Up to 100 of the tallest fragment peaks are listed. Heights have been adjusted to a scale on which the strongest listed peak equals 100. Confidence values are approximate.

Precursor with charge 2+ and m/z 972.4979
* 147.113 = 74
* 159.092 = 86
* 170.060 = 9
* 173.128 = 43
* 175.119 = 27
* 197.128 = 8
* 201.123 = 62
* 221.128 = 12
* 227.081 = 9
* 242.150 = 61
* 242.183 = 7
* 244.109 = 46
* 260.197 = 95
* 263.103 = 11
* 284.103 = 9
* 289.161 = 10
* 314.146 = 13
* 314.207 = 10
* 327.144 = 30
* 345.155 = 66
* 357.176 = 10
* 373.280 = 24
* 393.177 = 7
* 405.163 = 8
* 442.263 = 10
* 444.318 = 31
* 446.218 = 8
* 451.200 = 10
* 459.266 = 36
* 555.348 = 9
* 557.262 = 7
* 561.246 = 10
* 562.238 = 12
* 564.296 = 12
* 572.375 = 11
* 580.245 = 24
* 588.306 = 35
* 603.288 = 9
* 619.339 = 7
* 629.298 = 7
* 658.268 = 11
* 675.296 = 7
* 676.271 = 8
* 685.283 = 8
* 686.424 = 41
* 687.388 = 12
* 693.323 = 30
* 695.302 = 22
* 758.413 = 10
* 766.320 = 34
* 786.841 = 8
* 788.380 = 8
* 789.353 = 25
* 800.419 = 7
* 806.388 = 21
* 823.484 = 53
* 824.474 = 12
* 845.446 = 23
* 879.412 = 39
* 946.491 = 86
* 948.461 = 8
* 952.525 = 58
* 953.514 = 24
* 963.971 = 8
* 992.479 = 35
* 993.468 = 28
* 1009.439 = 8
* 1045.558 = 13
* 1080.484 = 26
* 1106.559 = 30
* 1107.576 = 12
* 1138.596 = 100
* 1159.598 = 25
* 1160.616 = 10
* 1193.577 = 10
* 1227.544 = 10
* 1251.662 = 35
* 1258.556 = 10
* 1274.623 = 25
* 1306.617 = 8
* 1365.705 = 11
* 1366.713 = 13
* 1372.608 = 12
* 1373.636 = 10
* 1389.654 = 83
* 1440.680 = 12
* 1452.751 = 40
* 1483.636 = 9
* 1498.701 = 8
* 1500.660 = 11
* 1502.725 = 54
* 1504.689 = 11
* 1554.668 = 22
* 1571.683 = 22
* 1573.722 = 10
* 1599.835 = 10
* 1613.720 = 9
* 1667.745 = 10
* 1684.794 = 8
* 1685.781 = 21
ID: WGTFSNLWEHNQAIIK
Confidence: confident
Mods: none
Theoretical neutral mass: 1942.9690 Da
Precursor error: +6.3 ppm
Explained intensity: 47%
Protein: Endothelin-converting enzyme 1 (ECE1, P42892)
Residues: 146-161
Protein's organism: Homo sapiens
Neutral mass: 1942.981 Da
Residues the ladder does not order: W1-G2
Peak annotations: y1+ at 147.113 | imm. W at 159.092 | b2+ at 244.109 | y2+ at 260.197 | int(NQA) at 314.146 | b3-H2O+ at 327.144 | b3+ at 345.155 | y3+ at 373.280 | int(GTFS) at 393.177 | y4+ at 444.318 | y5-NH3+ at 555.348 | b5-H2O+ at 561.246 | y5+ at 572.375 | b6-H2O+ at 675.296 | b6-NH3+ at 676.271 | y6+ at 686.424 | b7-H2O+ at 788.380 | b7-NH3+ at 789.353 | y13++ at 800.419 | b7+ at 806.388 | y7+ at 823.484 | y8+ at 952.525 | p-NH3++ at 963.971 | b8+ at 992.479 | y9+ at 1138.596 | y10+ at 1251.662 | b10+ at 1258.556 | y11+ at 1365.705 | y11+ 13C at 1366.713 | b11+ at 1372.608 | y12+ at 1452.751 | b12-NH3+ at 1483.636 | b12+ at 1500.660 | b13-NH3+ at 1554.668 | b13+ at 1571.683 | y13+ at 1599.835 | b14-NH3+ at 1667.745 | b14+ at 1684.794

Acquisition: The sample analysed here came from Homo sapiens. Peptides were produced with trypsin as the protease. Acquisition instrument: Q Exactive HF.